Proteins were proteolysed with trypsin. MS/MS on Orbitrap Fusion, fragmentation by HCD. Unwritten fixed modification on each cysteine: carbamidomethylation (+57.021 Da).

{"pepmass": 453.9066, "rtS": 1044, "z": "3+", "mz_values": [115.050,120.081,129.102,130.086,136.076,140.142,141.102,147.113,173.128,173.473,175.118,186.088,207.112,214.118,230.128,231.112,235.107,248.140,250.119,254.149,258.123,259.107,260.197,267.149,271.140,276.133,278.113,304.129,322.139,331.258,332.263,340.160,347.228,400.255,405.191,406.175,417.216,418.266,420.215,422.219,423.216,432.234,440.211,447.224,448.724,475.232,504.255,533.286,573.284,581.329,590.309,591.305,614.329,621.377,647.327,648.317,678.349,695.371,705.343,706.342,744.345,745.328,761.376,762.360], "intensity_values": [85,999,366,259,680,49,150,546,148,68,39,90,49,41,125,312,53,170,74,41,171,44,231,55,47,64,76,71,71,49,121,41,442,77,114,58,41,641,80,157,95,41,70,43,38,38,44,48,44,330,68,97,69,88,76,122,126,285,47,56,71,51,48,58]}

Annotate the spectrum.
147.113 is y1 | 260.197 is y2 | 347.228 is y3 | 418.266 is y4 | 581.329 is y5 | 695.371 is y6 | 276.133 is b2 | 129.102 is y1-18 | 130.086 is y1-17 | 400.255 is y4-18 | 678.349 is y6-17 | 258.123 is b2-18 | 259.107 is b2-17 | 405.191 is b3-18 | 406.175 is b3-17 | 647.327 is b4-18 | 648.317 is b4-17 | 761.376 is b5-18 | 762.360 is b5-17 | 248.140 is a2 | 207.112 is internal YA-28 | 235.107 is internal YA | 250.119 is internal NY-28 | 278.113 is internal NY | 304.129 is internal YAS-18 | 322.139 is internal YAS | 504.255 is internal FK[GG]N | 120.081 is Imm-F | 136.076 is Imm-Y

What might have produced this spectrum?
QFFK[GG]NYASIK - 99%

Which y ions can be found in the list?
y1, y2, y3, y4, y5 and y6.

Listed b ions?
b2.